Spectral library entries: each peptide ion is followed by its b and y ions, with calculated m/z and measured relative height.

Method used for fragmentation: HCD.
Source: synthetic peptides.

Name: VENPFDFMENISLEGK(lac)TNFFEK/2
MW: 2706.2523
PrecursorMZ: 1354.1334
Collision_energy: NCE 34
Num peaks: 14
147.113 27 y1
229.118 30 b2
276.155 18 y2
343.161 52 b3
423.224 55 y3
570.292 43 y4
684.335 41 y5
702.309 20 b6
785.383 79 y6
1042.520 100 y8
1171.563 77 y9
1284.647 38 y10
1371.679 92 y11
1598.806 38 y13

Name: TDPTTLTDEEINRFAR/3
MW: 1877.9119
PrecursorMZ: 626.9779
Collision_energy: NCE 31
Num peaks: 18
175.119 49 y1
217.082 33 b2
388.730 2 y6 2+
393.224 10 y3
415.182 6 b4
517.773 28 y8 2+
575.286 7 y9 2+
625.810 44 y10 2+
629.314 10 b6
682.352 26 y11 2+
730.362 6 b7
732.876 53 y12 2+
783.400 52 y13 2+
831.926 100 y14 2+
889.439 7 y15 2+
905.495 1 y7
1034.538 7 y8
1250.612 1 y10

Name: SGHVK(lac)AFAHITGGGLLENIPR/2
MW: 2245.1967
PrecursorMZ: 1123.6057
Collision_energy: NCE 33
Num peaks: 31
175.119 15 y1
272.172 35 y2
282.120 100 b3
381.188 71 b4
385.256 7 y3
499.299 30 y4
581.304 69 b5
628.341 13 y5
652.341 59 b6
741.425 11 y6
799.410 36 b7
870.447 38 b8
911.531 7 y8
933.515 18 y17 2+
968.552 18 y9
983.049 10 y18 2+
1007.506 32 b9
1025.574 33 y10
1080.090 6 y20 2+
1120.590 20 b10
1126.621 90 y11
1221.637 8 b11
1239.706 61 y12
1376.765 87 y13
1392.702 5 b14
1447.802 56 y14
1594.870 51 y15
1665.907 49 y16
1747.913 7 b17
1866.023 23 y17
1965.092 6 y18

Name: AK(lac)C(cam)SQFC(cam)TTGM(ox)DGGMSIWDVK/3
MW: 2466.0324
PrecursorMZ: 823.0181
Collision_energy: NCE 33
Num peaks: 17
147.113 55 y1
246.181 59 y2
272.160 100 b2
361.208 52 y3
432.191 8 b3
547.287 98 y4
660.372 28 y5
747.404 56 y6
878.444 23 y7
935.466 21 y8
974.916 6 y17 2+
992.487 70 y9
1107.514 59 y10
1254.549 10 y11
1311.571 34 y12
1412.618 12 y13
1513.666 10 y14

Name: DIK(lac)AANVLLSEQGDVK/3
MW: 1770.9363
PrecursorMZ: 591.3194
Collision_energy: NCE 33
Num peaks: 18
147.113 21 y1
229.118 5 b2
246.181 19 y2
361.208 3 y3
392.714 4 b7 2+
418.230 18 y4
429.234 36 b3
500.271 26 b4
546.288 18 y5
571.309 24 b5
675.331 20 y6
685.352 30 b6
762.363 100 y7
784.420 76 b7
875.447 95 y8
897.504 4 b8
988.531 25 y9
1087.599 2 y10

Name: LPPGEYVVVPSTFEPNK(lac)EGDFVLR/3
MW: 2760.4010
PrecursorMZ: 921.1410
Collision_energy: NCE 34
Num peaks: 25
175.119 25 y1
211.144 6 b2
288.203 9 y2
387.271 4 y3
494.261 3 b5
534.340 21 y4
575.299 2 y9 2+
623.825 32 y10 2+
649.367 4 y5
657.324 3 b6
706.388 27 y6
756.393 16 b7
835.431 28 y7
855.461 28 b8
904.447 3 y15 2+
954.529 51 b9
1035.547 15 y8
1138.614 1 b11
1149.590 11 y9
1239.662 2 b12
1246.643 100 y10
1375.685 13 y11
1515.773 1 b14
1522.754 4 y12
1807.886 3 y15

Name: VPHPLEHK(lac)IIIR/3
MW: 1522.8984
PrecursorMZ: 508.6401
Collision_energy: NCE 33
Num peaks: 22
175.119 17 y1
197.128 7 b2
288.203 7 y2
334.187 10 b3
357.747 3 y5 2+
401.287 16 y3
426.277 11 y6 2+
490.798 4 y7 2+
505.775 2 b8 2+
514.371 29 y4
544.324 1 b5
547.340 10 y8 2+
595.866 100 y9 2+
664.396 10 y10 2+
673.367 2 b6
712.922 2 y11 2+
714.487 26 y5
810.426 2 b7
851.546 17 y6
980.589 17 y7
1093.673 9 y8
1190.726 14 y9

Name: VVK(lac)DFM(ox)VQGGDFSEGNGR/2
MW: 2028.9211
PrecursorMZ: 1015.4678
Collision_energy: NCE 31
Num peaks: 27
175.119 100 y1
199.144 3 b2
232.140 9 y2
346.183 3 y3
399.260 5 b3
403.205 14 y4
514.287 12 b4
532.247 6 y5
619.279 11 y6
661.356 5 b5
685.294 9 y13 2+
758.828 15 y14 2+
766.348 12 y7
808.391 8 b6
881.375 4 y8
907.459 3 b7
938.396 12 y9
995.418 34 y10
1035.518 18 b8
1092.539 5 b9
1123.476 16 y11
1149.561 5 b10
1222.545 11 y12
1264.588 7 b11
1369.580 9 y13
1516.649 1 y14
1631.675 1 y15